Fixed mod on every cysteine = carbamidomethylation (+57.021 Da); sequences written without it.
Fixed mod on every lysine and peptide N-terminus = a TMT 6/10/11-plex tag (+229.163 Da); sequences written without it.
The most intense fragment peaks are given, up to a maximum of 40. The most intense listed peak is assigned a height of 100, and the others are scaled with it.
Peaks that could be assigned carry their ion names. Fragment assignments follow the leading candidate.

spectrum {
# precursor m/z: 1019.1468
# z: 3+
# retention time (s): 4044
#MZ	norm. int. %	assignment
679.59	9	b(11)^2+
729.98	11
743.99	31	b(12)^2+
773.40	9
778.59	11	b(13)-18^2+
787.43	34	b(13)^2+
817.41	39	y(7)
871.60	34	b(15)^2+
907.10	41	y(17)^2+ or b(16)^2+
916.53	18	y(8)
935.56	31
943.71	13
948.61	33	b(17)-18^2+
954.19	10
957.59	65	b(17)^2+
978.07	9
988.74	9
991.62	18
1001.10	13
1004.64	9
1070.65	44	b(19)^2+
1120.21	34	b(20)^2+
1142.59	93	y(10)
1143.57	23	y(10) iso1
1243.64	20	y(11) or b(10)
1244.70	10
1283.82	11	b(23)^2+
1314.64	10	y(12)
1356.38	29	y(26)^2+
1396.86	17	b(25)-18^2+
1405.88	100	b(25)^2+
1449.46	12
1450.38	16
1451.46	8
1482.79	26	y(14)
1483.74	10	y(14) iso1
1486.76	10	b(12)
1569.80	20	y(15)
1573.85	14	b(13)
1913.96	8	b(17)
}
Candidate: DSSSRPETGPNESPAATPEVPTEEDAR
Match confidence: 99%
Competing matches: -
Mods: only the fixed ones
Formula: C122[13C]4H200N35[15N]O52
Calculated monoisotopic mass: 3054.4217 Da
Cleavages seen: 10 of 26
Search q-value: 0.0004
Source protein: Retinol-binding protein 3 (Rbp3, P49194)
Order taken from the database: S2-N11, P14-A15, A16-T17, P18-E19, P21-E23, E24-D25, A26-R27

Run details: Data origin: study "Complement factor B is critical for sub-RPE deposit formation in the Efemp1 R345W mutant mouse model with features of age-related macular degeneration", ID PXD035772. Material from Mus musculus was analysed. For digestion, trypsin was used. Acquired on Orbitrap Fusion Lumos with CID. The fragment scans are low resolution (about ±0.5 m/z).